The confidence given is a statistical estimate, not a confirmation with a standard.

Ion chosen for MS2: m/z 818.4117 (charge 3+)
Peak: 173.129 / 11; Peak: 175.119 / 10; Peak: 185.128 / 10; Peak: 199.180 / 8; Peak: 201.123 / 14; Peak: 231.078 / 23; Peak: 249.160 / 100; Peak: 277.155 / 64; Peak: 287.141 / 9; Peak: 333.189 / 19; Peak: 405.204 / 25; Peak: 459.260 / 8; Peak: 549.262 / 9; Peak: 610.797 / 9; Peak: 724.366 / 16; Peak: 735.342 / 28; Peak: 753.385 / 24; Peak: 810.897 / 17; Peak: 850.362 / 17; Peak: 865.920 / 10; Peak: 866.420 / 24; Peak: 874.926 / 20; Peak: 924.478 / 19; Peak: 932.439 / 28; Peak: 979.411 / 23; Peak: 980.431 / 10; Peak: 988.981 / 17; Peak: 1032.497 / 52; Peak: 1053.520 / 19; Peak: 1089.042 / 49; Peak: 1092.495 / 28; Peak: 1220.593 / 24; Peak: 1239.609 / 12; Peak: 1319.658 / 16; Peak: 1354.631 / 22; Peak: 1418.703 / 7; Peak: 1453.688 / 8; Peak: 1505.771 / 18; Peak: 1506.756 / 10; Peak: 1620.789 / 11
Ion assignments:
* 173.129 = internal IS-CO
* 175.119 = y_1
* 201.123 = internal IS
* 249.160 = a_2
* 277.155 = b_2
* 333.189 = y_3
* 459.260 = b_4-H2O
* 549.262 = y_5
* 610.797 = y_10²⁺
* 735.342 = y_6
* 753.385 = y_13²⁺
* 810.897 = y_14²⁺
* 850.362 = y_7
* 865.920 = y_15-H2O²⁺
* 866.420 = y_15-NH3²⁺
* 874.926 = y_15²⁺
* 932.439 = y_16²⁺
* 979.411 = y_8
* 988.981 = y_17²⁺
* 1032.497 = y_18²⁺
* 1089.042 = y_19²⁺
* 1092.495 = y_9
* 1220.593 = y_10
* 1319.658 = y_11
* 1505.771 = y_13
* 1620.789 = y_14
Peptide call: YIISLDQDSVVKLEN[Deamidated]WTDASR, 99%
Molecular formula: C108H169N27O38
Explained intensity: 77%
Bonds covered: 16 of 20
Measured neutral mass: 2452.213 Da

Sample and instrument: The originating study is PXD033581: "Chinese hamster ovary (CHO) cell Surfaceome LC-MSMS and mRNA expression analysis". Species sampled: Cricetulus griseus. Experimental condition: strain: CHO cells; material: cells; extract: cell surface capture N-glycopeptides (biotin hydrazide, streptavidin, PNGaseF release). Proteins were cut into peptides with trypsin. These spectra were measured on Q Exactive HF-X.